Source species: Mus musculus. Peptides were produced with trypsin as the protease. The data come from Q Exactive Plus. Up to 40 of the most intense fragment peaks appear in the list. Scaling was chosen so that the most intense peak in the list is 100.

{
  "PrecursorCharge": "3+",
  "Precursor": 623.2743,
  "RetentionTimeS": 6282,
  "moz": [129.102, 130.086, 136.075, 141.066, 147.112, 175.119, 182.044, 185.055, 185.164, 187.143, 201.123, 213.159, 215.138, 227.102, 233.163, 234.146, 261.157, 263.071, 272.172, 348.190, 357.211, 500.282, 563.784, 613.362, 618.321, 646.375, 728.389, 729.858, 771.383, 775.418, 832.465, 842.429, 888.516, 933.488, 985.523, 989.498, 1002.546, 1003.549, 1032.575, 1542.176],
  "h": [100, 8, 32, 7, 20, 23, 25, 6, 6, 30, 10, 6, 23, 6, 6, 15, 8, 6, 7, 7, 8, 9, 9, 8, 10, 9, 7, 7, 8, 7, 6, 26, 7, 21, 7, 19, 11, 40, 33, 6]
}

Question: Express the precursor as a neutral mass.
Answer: The value is 1866.801 Da, the product of (m/z − 1.00728) and 3.

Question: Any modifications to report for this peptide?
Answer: Yes, report oxidation on M2 and oxidation on M3.

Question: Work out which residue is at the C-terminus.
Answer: Residue: arginine (R).

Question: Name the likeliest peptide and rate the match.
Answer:
1) DM[+15.9949]M[+15.9949]ANFHFNDLEVPR: 99%

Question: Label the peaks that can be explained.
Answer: 175.119 = y1, 263.071 = b2, 272.172 = y2, 500.282 = y4, 563.784 = y9 2+, 613.362 = y5, 728.389 = y6, 729.858 = y12 2+, 842.429 = y7, 989.498 = y8

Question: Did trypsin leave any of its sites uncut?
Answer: No.